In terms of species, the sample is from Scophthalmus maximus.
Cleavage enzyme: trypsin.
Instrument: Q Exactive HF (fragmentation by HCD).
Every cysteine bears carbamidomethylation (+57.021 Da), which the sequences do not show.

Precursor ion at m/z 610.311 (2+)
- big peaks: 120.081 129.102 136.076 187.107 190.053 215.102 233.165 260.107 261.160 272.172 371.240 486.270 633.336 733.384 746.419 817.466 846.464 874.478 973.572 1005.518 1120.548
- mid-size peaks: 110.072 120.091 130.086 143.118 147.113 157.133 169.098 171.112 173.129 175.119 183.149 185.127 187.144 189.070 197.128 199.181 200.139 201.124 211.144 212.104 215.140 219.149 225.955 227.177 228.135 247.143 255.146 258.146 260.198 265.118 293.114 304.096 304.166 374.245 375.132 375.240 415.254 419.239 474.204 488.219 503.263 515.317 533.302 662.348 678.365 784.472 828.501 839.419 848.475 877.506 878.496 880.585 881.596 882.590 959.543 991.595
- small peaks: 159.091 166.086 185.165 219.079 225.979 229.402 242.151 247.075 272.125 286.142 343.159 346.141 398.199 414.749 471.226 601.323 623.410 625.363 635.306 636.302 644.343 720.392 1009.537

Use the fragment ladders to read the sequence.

From precursor m/z 610.311 and charge 2+, the neutral mass comes to 1218.607 Da.

Starting from water plus a proton (19.018), the y series reads from the C-terminus:
y1 175.119: +156.101 = R
y2 272.172: +97.053 = P
y3 371.240: +99.068 = V
y4 486.270: +115.030 = D
y5 633.336: +147.066 = F
y6 746.419: +113.083 = L/I
y ion 874.478: +128.059 = possibly Q, or A + G
y ion 1005.518: +131.040 = M
y ion 1120.548: +115.030 = D
From the final y ion to the full peptide (MH+): 99.07 = V

We read the b series from the N-terminus, starting from a proton (1.007):
b2 215.102: +214.095 = possibly D + V
b3 346.141: +131.039 = M
b ion 474.204: +128.063 = possibly Q, or A + G

Sequence with mass gaps: VDM{128.063}LFDVPR. Leu and Ile weigh the same, so both are written L.

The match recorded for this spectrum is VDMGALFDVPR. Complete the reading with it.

GA accounts for the 128.063 gap (calc. 128.059).
Its calculated mass is 1218.607 Da, and the precursor gives 1218.607.

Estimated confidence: firm
Interpreted peaks: imm. F (120.081), int AL-CO (157.133), y1 (175.119), int AL (185.127), a2 (187.107), int MG (189.070), int VP (197.128), b2 (215.102), int DM-CO (219.079), int LF-CO (233.165), int GAL (242.151), int DM (247.075), y2-NH3 (255.146), int MGA (260.107), int LF (261.160), y2 (272.172), int DMG (304.096), b3 (346.141), y3 (371.240), int DMGA (375.132), b5 (474.204), y4 (486.270), y9^2+ (503.263), y5 (633.336), y6 (746.419), y8 (874.478), y9 (1005.518), y10 (1120.548)